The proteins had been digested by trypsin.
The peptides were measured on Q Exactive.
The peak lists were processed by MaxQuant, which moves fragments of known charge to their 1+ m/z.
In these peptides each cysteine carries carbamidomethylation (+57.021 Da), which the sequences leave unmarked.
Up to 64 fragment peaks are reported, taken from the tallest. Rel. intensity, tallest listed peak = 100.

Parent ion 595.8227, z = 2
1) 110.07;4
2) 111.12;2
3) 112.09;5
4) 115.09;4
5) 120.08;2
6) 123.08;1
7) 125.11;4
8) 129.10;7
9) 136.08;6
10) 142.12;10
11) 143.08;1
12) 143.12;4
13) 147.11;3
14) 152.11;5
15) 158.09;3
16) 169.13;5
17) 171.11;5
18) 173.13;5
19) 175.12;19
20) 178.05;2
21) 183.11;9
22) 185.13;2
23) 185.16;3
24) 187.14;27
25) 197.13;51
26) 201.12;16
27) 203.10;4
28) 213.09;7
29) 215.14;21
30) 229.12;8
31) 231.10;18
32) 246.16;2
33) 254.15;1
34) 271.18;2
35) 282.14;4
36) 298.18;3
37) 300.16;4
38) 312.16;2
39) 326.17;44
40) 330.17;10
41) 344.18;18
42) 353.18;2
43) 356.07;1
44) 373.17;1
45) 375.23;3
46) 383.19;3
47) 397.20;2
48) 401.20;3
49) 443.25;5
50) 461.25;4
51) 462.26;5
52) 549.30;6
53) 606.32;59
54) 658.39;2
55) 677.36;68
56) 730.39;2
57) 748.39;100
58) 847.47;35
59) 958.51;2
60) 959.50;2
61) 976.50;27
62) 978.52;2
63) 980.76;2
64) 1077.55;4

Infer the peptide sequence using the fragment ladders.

Charge 2+ and m/z 595.8227 put the neutral mass of the precursor at 1189.631 Da.

y ladder from the C-terminus, baseline water + proton = 19.018:
y1 175.12: +156.10 = R
y3 375.23: +200.11 = a gap (could be L/I + S, or T + V, in either order)
y4 462.26: +87.03 = S
y5 549.30: +87.04 = S
y6 606.32: +57.02 = G
y7 677.36: +71.04 = A
y8 748.39: +71.03 = A
y9 847.47: +99.08 = V
y10 976.50: +129.03 = maybe E
y11 1077.55: +101.05 = T
Difference between MH+ and the last y ion: 113.09 = L/I

b ladder, starting at 1.007 for a proton, read from the N-terminus:
b2 215.14: +214.13 = a gap (could be L/I + T, in either order)
b3 344.18: +129.04 = maybe E
b4 443.25: +99.07 = V

That gives LT{129.04}VAAGSS{200.11}R; these steps do not settle the rest. Each L may be isoleucine.

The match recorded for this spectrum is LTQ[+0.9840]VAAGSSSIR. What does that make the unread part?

Q[+0.9840] weighs 129.043, for the gap of 129.04.
SI weighs 200.116, for the gap of 200.11.
Its calculated mass is 1189.630 Da, and the precursor gives 1189.631.

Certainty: 0.99
Identified fragments:
y8 748.39
y7 677.36
y6 606.32
b2-H2O 197.13
b3-H2O 326.17
y9 847.47
y10 976.50
a2 187.14
b2 215.14
y1 175.12
internal-TQ[+0.9840] 231.10
b3 344.18
internal-SI 201.12
internal-TQ[+0.9840]V 330.17
internal-SI-H2O 183.11
internal-Q[+0.9840]V 229.12
internal-TQ[+0.9840]-H2O 213.09
y5 549.30
internal-VA 171.11
b4 443.25
y4 462.26
Imm-R-NH3 112.09
internal-SI-CO 173.13
internal-TQ[+0.9840]-CO 203.10
internal-VA-CO 143.12
y11 1077.55
internal-Q[+0.9840]VA 300.16
internal-AA-CO 115.09
internal-TQ[+0.9840]VA 401.20
y1-NH3 158.09
y3 375.23
y2-NH3 271.18
internal-TQ[+0.9840]V-H2O 312.16
y8-H2O 730.39
internal-AA 143.08